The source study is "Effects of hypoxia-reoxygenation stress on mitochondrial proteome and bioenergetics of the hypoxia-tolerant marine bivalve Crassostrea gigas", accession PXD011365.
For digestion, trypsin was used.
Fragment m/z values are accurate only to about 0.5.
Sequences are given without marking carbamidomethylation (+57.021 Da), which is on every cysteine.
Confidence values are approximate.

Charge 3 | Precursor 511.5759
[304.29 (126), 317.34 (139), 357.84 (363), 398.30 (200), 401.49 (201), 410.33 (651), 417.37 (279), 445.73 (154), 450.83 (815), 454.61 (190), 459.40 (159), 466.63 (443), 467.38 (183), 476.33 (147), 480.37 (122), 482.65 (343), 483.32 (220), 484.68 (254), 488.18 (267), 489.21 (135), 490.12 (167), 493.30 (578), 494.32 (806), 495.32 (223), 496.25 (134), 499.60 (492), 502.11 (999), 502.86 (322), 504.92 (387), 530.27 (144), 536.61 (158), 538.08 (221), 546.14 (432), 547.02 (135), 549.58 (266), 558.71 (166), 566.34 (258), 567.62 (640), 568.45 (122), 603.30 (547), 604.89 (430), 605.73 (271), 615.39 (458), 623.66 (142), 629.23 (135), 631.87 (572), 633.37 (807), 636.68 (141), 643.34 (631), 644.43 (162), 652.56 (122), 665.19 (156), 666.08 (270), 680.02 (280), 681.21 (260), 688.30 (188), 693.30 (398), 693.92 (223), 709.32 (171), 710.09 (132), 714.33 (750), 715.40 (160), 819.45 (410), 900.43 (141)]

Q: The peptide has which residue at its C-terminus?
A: Arginine (R).

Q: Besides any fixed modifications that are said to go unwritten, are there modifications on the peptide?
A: No, there is none to report.

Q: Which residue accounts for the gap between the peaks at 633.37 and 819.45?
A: The gap is 186.08, which matches tryptophan (W), residue mass 186.08.

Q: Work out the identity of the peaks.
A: 304.29 [y2+ +ER] | 417.37 [y3+ +L] | 633.37 [y5+ +SE] | 317.34 [y5++] | 819.45 [y6+ +W] | 410.33 [y6++] | 445.73 [y7++ +A] | 502.11 [y8++ +I] | 530.27 [b4+] | 643.34 [b5+ +I] | 714.33 [b6+ +A] | 357.84 [b6++] | 900.43 [b7+ +W] | 450.83 [b7++] | 494.32 [b8++ +S] | 558.71 [b9++ +E] | 615.39 [b10++ +L] | 680.02 [b11++ +E] | 644.43 [b5+ 13C] | 715.40 [b6+ 13C]

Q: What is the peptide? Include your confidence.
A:
* HNYDIAWSELER (prob. 0.99)

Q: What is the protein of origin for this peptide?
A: Cytochrome P450 20A1 (A0A8W8ME99), residues 198 to 209; it is shared, with other genes numbering 3.

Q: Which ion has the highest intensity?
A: The ion observed at m/z 502.11 is y8++. It represents the last 8 residues (IAWSELER), charge 2+.

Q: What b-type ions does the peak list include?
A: b4, b5, b6, b7, b8, b9, b10 and b11.

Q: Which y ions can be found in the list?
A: y2, y3, y5, y6, y7 and y8.